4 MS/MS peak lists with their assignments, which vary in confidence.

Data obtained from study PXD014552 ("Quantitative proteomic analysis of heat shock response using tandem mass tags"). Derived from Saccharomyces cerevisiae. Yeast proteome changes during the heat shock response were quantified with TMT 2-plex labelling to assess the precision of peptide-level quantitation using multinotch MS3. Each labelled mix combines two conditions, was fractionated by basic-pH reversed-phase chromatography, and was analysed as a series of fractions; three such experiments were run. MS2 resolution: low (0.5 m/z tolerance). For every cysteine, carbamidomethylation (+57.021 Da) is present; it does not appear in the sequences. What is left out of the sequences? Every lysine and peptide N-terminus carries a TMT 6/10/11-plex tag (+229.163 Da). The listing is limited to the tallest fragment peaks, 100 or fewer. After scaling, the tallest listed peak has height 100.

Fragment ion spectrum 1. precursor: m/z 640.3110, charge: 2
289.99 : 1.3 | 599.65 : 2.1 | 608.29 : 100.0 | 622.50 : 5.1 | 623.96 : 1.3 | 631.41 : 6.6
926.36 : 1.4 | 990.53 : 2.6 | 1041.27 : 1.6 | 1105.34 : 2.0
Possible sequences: unidentified

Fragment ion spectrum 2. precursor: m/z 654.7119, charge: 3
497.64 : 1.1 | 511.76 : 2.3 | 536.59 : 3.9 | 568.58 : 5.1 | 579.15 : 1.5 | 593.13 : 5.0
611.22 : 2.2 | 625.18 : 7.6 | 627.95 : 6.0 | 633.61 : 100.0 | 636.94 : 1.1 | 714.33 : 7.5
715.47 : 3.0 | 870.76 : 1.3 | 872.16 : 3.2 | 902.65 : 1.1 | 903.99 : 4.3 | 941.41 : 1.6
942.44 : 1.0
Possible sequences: unassigned

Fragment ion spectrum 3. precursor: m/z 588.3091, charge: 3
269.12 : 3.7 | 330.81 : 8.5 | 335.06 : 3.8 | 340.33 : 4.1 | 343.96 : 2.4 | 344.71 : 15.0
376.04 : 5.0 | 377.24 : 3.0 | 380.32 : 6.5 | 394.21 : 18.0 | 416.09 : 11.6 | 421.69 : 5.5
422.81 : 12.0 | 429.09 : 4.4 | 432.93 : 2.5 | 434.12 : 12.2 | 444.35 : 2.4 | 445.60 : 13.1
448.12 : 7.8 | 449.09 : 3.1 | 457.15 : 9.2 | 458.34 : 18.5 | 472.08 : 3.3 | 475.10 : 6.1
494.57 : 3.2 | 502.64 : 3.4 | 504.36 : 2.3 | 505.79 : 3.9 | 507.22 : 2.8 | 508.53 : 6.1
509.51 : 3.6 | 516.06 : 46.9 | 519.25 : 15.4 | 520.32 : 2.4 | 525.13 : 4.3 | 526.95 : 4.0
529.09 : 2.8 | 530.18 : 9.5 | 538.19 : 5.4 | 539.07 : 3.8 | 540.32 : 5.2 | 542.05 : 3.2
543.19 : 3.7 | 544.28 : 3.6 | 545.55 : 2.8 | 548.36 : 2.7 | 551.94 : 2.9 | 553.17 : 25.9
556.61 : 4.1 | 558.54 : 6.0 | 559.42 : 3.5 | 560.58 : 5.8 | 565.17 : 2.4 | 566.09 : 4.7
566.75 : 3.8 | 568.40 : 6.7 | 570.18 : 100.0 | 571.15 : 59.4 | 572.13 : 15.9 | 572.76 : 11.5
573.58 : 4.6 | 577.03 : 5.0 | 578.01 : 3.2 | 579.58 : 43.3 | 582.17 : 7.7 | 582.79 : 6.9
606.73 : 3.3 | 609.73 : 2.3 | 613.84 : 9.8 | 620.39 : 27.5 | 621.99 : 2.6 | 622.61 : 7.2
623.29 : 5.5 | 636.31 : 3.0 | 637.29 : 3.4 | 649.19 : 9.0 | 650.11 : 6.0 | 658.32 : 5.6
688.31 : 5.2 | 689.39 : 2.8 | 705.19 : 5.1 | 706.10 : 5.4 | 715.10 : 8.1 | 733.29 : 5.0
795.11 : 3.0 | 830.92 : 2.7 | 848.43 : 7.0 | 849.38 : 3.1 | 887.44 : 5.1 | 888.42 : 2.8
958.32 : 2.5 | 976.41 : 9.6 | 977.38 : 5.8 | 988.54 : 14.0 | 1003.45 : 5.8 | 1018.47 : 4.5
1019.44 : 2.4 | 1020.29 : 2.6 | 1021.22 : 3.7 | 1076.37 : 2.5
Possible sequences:
1. THGYVGADLTALCR 99%
Matched intensity: 26% | Bonds covered: 9 of 13
Peaks accounted for: 335.06 is y_2 +CR | 448.12 is y_3 +L | 519.25 is y_4 +A | 733.29 is y_6 +LT | 848.43 is y_7 +D | 976.41 is y_9 +GA | 688.31 is b_4 | 344.71 is b_4^2+ | 394.21 is b_5^2+ +V | 422.81 is b_6^2+ +G | 458.34 is b_7^2+ +A | 516.06 is b_8^2+ +D | 572.76 is b_9^2+ +L | 715.10 is b_12^2+ +TAL | 613.84 is b_10-18^2+ | 649.19 is b_11-18^2+ | 449.09 is y_3 isotope | 520.32 is y_4 isotope | 689.39 is b_4 isotope | 849.38 is y_7 isotope | 977.38 is y_9 isotope

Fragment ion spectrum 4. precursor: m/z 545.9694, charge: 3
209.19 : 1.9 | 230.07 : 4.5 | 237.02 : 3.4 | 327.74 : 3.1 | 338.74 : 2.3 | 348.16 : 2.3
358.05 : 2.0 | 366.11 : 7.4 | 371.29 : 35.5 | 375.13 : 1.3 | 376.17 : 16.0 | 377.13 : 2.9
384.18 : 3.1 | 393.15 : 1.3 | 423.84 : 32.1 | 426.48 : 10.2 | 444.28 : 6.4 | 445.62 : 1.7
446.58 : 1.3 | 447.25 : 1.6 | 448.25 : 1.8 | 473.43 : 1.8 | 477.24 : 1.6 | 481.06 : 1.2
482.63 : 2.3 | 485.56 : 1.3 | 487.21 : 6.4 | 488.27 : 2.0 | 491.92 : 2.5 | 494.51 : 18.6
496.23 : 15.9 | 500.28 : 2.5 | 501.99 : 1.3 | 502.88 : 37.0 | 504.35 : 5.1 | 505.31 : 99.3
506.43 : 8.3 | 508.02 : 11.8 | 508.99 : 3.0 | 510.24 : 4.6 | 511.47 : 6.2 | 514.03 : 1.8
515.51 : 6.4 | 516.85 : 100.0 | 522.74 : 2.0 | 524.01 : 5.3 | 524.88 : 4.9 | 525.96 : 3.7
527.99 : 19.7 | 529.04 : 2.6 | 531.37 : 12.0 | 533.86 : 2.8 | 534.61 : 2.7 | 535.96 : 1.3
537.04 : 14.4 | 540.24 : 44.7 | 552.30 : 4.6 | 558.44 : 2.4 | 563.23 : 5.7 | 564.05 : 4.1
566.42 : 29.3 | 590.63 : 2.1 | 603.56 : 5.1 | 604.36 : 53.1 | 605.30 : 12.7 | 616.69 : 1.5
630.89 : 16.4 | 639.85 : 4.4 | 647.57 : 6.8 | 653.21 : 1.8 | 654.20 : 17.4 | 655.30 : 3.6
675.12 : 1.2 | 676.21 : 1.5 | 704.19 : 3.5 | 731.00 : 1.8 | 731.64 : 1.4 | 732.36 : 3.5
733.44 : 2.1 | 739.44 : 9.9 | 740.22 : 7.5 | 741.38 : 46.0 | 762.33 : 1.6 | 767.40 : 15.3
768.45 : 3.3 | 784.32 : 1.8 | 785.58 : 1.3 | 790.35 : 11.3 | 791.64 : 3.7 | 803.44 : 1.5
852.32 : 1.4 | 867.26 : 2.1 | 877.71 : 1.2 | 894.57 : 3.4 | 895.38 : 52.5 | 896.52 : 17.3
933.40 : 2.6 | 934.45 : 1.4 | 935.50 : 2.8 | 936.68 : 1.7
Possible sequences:
1. TYCLQHVEK 99%
Matched intensity: 59% | Bonds covered: 6 of 8
Peaks accounted for: 376.17 is y_1 +K | 505.31 is y_2 +E | 604.36 is y_3 +V | 741.38 is y_4 +H | 371.29 is y_4^2+ | 491.92 is y_6^2+ +LQ | 654.20 is b_3 +TYC | 767.40 is b_4 +L | 384.18 is b_4^2+ | 895.38 is b_5 +Q | 516.85 is b_6^2+ +H | 566.42 is b_7^2+ +V | 630.89 is b_8^2+ +E | 540.24 is prec-18^3+ | 377.13 is y_1 isotope | 506.43 is y_2 isotope | 605.30 is y_3 isotope | 655.30 is b_3 isotope | 768.45 is b_4 isotope | 896.52 is b_5 isotope